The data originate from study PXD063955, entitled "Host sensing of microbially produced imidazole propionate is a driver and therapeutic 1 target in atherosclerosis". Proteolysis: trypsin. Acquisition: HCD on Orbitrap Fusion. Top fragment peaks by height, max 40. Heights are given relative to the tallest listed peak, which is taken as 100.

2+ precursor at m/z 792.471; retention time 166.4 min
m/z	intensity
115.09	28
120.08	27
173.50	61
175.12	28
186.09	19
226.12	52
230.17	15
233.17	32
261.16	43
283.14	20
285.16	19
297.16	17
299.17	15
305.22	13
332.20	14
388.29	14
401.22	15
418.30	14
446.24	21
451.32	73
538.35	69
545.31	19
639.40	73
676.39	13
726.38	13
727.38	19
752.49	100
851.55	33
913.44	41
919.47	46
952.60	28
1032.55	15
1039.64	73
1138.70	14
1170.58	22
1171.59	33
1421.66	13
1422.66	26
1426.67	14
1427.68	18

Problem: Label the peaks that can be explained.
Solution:
120.08	F immonium
186.09	internal-AN
233.17	a2
261.16	b2
285.16	internal-ANV
299.17	internal-LAN
305.22	intact tag
332.20	b3
446.24	b4
451.32	y1
538.35	y2
545.31	b5
639.40	y3
752.49	y4
851.55	y5
952.60	y6
1039.64	y7
1138.70	y8

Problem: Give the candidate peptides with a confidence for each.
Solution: FLANVSTVLTSK[+304.2071]
Confidence: 99%

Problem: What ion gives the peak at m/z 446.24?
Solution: What appears at m/z 446.24 is b4, namely the first 4 residues (FLAN), charge 1+.

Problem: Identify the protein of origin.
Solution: Hemoglobin subunit alpha (HBA, P01966, Bos taurus), residues 129 to 140.

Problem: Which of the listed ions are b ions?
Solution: b2, b3, b4 and b5.

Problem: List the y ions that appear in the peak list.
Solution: y1, y2, y3, y4, y5, y6, y7 and y8.